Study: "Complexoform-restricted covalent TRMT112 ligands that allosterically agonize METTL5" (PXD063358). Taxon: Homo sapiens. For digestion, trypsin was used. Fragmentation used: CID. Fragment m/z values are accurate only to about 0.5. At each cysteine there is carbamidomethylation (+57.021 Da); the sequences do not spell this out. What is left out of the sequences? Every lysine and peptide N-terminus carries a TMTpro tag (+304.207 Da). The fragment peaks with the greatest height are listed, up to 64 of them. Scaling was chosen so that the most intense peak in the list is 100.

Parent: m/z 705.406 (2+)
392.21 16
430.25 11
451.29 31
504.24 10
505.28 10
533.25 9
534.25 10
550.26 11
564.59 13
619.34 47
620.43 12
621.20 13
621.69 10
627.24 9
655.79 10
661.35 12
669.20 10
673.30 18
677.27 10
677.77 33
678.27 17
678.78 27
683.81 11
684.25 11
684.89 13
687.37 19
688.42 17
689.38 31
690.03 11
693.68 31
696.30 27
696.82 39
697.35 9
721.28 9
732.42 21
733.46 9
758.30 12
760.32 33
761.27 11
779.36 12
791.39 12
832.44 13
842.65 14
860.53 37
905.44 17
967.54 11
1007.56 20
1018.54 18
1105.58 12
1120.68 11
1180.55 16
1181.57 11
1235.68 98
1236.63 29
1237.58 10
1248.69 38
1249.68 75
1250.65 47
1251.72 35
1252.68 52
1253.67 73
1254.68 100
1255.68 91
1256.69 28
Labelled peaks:
392.21  b1
505.28  b2
533.25  y4-NH3
550.26  y4
619.34  b3
620.43  b3 M+1
661.35  y5-NH3
678.27  y5
696.30  parent-H2O^2
732.42  b4
733.46  b4 M+1
791.39  y6
860.53  b5
905.44  y7
1007.56  b6
1018.54  y8
1120.68  b7
1235.68  b8
1236.63  b8 M+1
Interpretation: SINLQFLDR
Match confidence: 0.99
Other contenders: none
Molecular formula: C57[13C]7H105N15[15N]2O18; Calculated mass: 1408.7999 Da; Explained intensity: 28%; Bond coverage: 8 of 8; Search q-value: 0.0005; Protein match: 25-hydroxyvitamin D-1 alpha hydroxylase, mitochondrial (CYP27B1, O15528); Position in protein: 500-508; Organism: Homo sapiens; Measured neutral mass: 1408.797 Da; Order taken from the database: none